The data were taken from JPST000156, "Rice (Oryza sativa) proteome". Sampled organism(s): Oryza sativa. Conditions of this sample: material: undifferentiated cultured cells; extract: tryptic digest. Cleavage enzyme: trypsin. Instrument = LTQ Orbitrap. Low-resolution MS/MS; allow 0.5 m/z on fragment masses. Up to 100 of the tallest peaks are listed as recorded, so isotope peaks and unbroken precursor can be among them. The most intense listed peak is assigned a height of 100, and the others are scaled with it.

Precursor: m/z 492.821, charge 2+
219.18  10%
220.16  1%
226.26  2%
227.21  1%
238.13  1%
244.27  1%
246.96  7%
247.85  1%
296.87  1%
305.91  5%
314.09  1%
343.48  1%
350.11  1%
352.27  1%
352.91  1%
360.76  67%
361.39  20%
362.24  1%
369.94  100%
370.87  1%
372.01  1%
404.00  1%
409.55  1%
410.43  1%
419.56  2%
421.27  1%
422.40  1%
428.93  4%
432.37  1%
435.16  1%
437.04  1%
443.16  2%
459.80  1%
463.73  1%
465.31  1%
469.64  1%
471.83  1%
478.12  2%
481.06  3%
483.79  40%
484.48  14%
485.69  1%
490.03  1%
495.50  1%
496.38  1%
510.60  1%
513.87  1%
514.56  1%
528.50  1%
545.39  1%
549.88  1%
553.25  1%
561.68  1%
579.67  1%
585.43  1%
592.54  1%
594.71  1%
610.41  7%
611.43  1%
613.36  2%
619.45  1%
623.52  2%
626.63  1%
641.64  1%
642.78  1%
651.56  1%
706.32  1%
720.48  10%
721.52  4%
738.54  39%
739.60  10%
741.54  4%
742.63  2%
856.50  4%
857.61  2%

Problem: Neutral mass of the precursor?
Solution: M = (m/z − 1.00728) × 2 = 983.627 Da.

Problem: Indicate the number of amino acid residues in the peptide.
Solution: The peptide has 8 residues.

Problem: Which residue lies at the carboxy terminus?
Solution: Lysine (K)

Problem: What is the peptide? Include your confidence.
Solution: FVPLRKPK
Match confidence: 99%
Alternatives: none found

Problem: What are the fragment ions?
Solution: 369.94 -> y6 2+ | 483.79 -> precursor-H2O 2+ | 738.54 -> y6 | 739.60 -> y6 isotope | 219.18 -> a2 | 720.48 -> y6-H2O | 246.96 -> b2 | 741.54 -> b6 | 226.26 -> y2-H2O | 613.36 -> b5 | 419.56 -> y7 2+ | 742.63 -> b6 isotope